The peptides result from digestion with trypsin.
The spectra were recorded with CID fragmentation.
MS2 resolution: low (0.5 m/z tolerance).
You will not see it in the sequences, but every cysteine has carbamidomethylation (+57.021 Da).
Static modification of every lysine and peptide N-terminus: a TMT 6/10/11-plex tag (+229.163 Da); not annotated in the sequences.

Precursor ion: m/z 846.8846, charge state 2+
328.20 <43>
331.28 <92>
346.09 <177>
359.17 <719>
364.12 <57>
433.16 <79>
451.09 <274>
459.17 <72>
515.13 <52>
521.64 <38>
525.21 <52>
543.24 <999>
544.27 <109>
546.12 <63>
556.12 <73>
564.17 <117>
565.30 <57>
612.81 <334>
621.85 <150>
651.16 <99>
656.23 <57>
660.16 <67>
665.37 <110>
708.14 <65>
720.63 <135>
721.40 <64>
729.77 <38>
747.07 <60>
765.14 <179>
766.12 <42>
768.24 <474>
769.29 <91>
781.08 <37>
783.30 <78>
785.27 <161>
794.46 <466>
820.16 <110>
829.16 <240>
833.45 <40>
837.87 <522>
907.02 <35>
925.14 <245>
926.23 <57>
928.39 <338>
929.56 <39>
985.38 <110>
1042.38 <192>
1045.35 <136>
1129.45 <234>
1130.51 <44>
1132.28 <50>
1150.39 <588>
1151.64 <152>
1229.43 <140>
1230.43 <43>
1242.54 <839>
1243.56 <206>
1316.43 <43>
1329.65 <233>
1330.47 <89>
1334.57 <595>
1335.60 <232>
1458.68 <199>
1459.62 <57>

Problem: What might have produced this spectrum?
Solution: EPSPQCGGSLSEES (confidence 99%)

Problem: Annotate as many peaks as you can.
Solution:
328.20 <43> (?)
331.28 <92> (a1)
346.09 <177> (y3-H2O)
359.17 <719> (b1)
364.12 <57> (y3)
433.16 <79> (y4-H2O)
451.09 <274> (y4)
459.17 <72> (?)
515.13 <52> (a3)
521.64 <38> (?)
525.21 <52> (b3-H2O)
543.24 <999> (b3)
544.27 <109> (b3+i)
546.12 <63> (y5-H2O)
556.12 <73> (?)
564.17 <117> (y5)
565.30 <57> (y5+i)
612.81 <334> (?)
621.85 <150> (?)
651.16 <99> (y6)
656.23 <57> (?)
660.16 <67> (?)
665.37 <110> (?)
708.14 <65> (y7)
720.63 <135> (?)
721.40 <64> (?)
729.77 <38> (?)
747.07 <60> (?)
765.14 <179> (y8)
766.12 <42> (y8+i)
768.24 <474> (b5)
769.29 <91> (b5+i)
781.08 <37> (?)
783.30 <78> (?)
785.27 <161> (?)
794.46 <466> (?)
820.16 <110> (?)
829.16 <240> (?)
833.45 <40> (?)
837.87 <522> (precursor-H2O^2)
907.02 <35> (?)
925.14 <245> (?)
926.23 <57> (?)
928.39 <338> (b6)
929.56 <39> (b6+i)
985.38 <110> (b7)
1042.38 <192> (b8)
1045.35 <136> (?)
1129.45 <234> (b9)
1130.51 <44> (b9+i)
1132.28 <50> (?)
1150.39 <588> (y11)
1151.64 <152> (?)
1229.43 <140> (?)
1230.43 <43> (?)
1242.54 <839> (b10)
1243.56 <206> (b10+i)
1316.43 <43> (y13-H2O)
1329.65 <233> (b11)
1330.47 <89> (b11+i)
1334.57 <595> (y13)
1335.60 <232> (y13+i)
1458.68 <199> (b12)
1459.62 <57> (b12+i)